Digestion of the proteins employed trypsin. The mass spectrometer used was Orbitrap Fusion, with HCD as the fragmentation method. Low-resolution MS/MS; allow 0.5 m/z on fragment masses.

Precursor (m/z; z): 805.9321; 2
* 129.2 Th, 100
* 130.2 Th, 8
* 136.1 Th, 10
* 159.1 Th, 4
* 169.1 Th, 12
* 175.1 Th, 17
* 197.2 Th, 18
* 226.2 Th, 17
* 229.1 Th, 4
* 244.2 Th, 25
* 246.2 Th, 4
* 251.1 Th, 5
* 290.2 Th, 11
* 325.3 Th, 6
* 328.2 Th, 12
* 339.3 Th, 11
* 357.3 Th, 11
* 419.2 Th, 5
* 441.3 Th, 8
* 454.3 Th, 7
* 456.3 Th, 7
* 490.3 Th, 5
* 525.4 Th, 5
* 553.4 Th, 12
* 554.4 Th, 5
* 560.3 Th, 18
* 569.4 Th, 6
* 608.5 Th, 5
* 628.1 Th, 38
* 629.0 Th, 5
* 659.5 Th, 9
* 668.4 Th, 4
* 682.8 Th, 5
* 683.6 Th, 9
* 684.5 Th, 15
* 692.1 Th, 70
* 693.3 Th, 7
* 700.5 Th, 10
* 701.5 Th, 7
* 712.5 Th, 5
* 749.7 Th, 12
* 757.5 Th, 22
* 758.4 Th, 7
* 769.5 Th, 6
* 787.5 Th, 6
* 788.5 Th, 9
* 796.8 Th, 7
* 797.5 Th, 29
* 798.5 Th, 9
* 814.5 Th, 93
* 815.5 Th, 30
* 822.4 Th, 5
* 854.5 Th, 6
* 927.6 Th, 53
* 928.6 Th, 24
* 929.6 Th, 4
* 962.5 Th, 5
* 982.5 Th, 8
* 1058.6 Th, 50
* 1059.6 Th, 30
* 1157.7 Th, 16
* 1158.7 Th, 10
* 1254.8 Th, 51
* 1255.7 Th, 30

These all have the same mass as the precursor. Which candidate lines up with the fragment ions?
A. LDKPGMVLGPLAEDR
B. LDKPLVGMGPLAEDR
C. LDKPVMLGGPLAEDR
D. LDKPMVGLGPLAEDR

C, sequence LDKPVMLGGPLAEDR.

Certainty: 0.99
Labelled peaks: 175.1 y1 | 229.1 b2 | 290.2 y2 | 339.3 b3-H2O | 357.3 b3 | 419.2 y3 | 454.3 b4 | 490.3 y4 | 525.4 a5 | 553.4 b5 | 554.4 b5+i | 628.1 y12²⁺ | 684.5 b6 | 692.1 y13²⁺ | 700.5 y6 | 749.7 y14²⁺ | 757.5 y7 | 758.4 y7+i | 769.5 a7 | 814.5 y8 | 815.5 y8+i | 854.5 b8 | 927.6 y9 | 928.6 y9+i | 1058.6 y10 | 1059.6 y10+i | 1157.7 y11 | 1158.7 y11+i | 1254.8 y12 | 1255.7 y12+i